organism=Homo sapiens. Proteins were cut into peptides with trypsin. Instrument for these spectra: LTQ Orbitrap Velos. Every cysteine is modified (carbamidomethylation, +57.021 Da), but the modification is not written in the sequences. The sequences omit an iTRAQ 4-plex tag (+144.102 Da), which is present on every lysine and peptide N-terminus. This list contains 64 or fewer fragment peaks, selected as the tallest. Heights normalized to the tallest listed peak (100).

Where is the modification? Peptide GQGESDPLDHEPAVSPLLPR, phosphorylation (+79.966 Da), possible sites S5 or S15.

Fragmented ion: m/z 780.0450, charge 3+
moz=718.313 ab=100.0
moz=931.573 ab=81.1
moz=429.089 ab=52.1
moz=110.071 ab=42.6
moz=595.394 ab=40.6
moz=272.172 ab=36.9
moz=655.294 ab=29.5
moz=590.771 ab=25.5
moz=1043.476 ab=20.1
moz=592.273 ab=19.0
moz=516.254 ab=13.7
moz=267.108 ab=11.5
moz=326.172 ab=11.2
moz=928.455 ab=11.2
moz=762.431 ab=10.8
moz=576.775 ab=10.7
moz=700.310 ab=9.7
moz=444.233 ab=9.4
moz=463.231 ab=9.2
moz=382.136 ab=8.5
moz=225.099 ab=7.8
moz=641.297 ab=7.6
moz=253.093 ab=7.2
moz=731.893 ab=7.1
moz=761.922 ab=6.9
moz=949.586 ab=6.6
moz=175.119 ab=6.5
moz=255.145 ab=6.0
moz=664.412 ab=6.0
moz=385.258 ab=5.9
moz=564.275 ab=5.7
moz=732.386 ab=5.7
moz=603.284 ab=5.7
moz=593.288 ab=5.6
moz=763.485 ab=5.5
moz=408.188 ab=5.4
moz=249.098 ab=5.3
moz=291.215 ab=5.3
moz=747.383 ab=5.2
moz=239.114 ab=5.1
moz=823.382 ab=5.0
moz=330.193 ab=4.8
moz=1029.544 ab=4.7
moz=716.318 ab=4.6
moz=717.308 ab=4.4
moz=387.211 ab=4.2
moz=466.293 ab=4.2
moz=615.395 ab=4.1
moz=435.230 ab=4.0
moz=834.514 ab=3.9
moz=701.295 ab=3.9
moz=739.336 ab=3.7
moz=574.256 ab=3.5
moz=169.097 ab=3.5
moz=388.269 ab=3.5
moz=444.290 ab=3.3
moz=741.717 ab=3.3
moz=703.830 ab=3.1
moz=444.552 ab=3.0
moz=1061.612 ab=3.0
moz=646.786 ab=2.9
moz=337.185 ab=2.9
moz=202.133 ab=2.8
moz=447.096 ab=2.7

b(10)++ at 590.771, b(11)++ at 655.294 and b(6) at 718.313 can be matched with the modification on S15, but not with it on S5. The site is S15: GQGESDPLDHEPAVS[+79.9663]PLLPR.

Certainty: 0.99
Peak identities: 110.071 imm H; 169.097 int. PA; 175.119 y(1); 202.133 b(1); 225.099 int. DH-CO; 239.114 int. HE-CO; 249.098 int. HE-H2O; 253.093 int. DH; 255.145 y(2)-NH3; 267.108 int. HE; 272.172 y(2); 326.172 int. DPL; 330.193 b(2); 382.136 int. DHE; 385.258 y(3); 387.211 b(3); 463.231 int. PLDH; 466.293 y(9)-H3PO4++; 516.254 b(4); 590.771 b(10)++; 592.273 int. PLDHE; 595.394 y(5); 603.284 b(5); 646.786 b(11)-NH3++; 655.294 b(11)++; 664.412 y(6)-H3PO4; 700.310 b(6)-H2O; 701.295 b(6)-NH3; 718.313 b(6); 739.336 b(13)++; 747.383 prec-H3PO4+++; 761.922 y(14)-H3PO4++; 762.431 y(14)-H3PO4++ M+1; 763.485 y(7)-H3PO4; 823.382 b(15)-H3PO4++; 834.514 y(8)-H3PO4; 928.455 b(8); 931.573 y(9)-H3PO4; 1029.544 y(9); 1043.476 b(9)